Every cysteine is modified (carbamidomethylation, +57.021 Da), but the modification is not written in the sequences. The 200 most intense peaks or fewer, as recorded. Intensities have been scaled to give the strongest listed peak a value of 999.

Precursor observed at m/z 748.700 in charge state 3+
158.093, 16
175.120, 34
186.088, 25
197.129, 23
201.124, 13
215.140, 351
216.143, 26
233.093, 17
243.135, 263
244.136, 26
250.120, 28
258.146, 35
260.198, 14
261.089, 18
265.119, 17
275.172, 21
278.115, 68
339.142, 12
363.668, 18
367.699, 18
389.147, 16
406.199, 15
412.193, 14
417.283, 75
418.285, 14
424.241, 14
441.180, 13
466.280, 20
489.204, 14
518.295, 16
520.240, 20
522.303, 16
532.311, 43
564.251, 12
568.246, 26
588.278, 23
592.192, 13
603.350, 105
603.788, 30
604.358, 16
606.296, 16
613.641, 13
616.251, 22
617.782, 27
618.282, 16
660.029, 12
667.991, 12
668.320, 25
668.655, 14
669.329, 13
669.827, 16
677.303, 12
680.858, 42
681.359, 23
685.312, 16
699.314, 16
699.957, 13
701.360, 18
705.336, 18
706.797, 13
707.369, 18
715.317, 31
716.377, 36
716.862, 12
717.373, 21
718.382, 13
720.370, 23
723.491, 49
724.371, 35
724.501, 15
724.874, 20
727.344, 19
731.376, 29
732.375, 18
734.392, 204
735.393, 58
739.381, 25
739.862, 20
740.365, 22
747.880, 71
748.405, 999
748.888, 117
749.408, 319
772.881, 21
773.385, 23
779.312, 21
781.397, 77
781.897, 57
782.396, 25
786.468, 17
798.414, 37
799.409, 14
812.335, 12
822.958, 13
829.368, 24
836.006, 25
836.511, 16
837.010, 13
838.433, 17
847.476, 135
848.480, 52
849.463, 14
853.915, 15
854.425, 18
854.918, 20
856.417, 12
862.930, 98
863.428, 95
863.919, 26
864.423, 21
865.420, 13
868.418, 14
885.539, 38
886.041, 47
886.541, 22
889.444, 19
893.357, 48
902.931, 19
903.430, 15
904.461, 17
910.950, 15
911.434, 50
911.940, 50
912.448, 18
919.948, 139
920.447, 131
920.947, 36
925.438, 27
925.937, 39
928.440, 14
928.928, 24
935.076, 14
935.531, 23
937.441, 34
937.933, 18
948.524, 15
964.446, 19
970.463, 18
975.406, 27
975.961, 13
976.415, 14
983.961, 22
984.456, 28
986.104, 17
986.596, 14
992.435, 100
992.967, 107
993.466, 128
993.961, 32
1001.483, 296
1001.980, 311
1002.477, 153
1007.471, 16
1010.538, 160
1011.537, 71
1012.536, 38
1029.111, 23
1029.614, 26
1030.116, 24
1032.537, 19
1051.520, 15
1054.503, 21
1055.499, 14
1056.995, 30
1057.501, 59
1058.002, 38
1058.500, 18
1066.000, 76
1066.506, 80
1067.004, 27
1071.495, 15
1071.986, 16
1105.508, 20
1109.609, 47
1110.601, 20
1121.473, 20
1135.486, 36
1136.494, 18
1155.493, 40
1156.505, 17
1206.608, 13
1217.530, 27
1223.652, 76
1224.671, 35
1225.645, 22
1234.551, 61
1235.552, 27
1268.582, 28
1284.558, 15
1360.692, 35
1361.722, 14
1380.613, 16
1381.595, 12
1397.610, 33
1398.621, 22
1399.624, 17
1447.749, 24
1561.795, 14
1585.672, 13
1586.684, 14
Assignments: 275.172 is y_2, 417.283 is y_3, 532.311 is y_4, 603.350 is y_5, 734.392 is y_6, 367.699 is y_6++, 847.476 is y_7, 424.241 is y_7++, 1010.538 is y_8, 1109.609 is y_9, 1223.652 is y_10, 680.858 is y_11++, 1447.749 is y_12, 724.371 is y_12++, 1561.795 is y_13, 781.397 is y_13++, 862.930 is y_14++, 919.948 is y_15++, 1001.483 is y_16++, 667.991 is y_16+++, 1066.000 is y_17++, 243.135 is b_2, 406.199 is b_3, 520.240 is b_4, 1135.486 is b_9, 568.246 is b_9++, 1234.551 is b_10, 617.782 is b_10++, 1397.610 is b_11, 699.314 is b_11++, 258.146 is y_2-NH3, 716.377 is y_6-H2O, 772.881 is y_13-NH3++, 853.915 is y_14-H2O++, 854.425 is y_14-NH3++, 910.950 is y_15-H2O++, 911.434 is y_15-NH3++, 992.967 is y_16-NH3++, 1056.995 is y_17-H2O++, 1057.501 is y_17-NH3++, 1217.530 is b_10-NH3, 215.140 is a_2, 250.120 is internal YN-CO, 278.115 is internal YN, 339.142 is internal NSH, 441.180 is internal YNY, 216.143 is a_2 iso1, 244.136 is b_2 iso1, 418.285 is y_3 iso1, 604.358 is y_5 iso1, 618.282 is b_10++ iso1, 668.320 is y_16+++ iso1, 668.655 is y_16+++ iso2, 681.359 is y_11++ iso1, 724.874 is y_12++ iso1, 735.393 is y_6 iso1, 773.385 is y_13-NH3++ iso1, 781.897 is y_13++ iso1, 782.396 is y_13++ iso2, 848.480 is y_7 iso1, 863.428 is y_14++ iso1, 911.940 is y_15-NH3++ iso1, 912.448 is y_15-NH3++ iso2, 920.447 is y_15++ iso1, 920.947 is y_15++ iso2, 993.466 is y_16-NH3++ iso1, 993.961 is y_16-NH3++ iso2, 1001.980 is y_16++ iso1, 1002.477 is y_16++ iso2, 1011.537 is y_8 iso1, 1012.536 is y_8 iso2, 1058.002 is y_17-NH3++ iso1, 1058.500 is y_17-NH3++ iso2, 1066.506 is y_17++ iso1, 1067.004 is y_17++ iso2, 1136.494 is b_9 iso1, 1235.552 is b_10 iso1, 1398.621 is b_11 iso1, 1399.624 is b_11 iso2
Hits:
1. LEYNYNSHNVYIMADK[Methyl]QK	fairly high, 90%
Mods: methylation on K16
Theoretical neutral mass: 2243.0681 Da
Cleavages seen: 16 of 17
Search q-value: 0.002
Species: Aequorea victoria
Precursor neutral mass: 2243.078 Da

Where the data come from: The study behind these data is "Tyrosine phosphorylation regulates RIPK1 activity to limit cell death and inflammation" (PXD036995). The sample was taken from Homo sapiens. Sample details: strain: HEK293T; material: cells; genotype: overexpression of Flag-tagged human RIPK1; treatment: anti-Flag pull-down of Flag-RIPK1; extract: anti-Flag immunoprecipitate, in-gel tryptic digest. Cleaved with trypsin. Mass spectrometer: Orbitrap Fusion. Fragmentation method: HCD.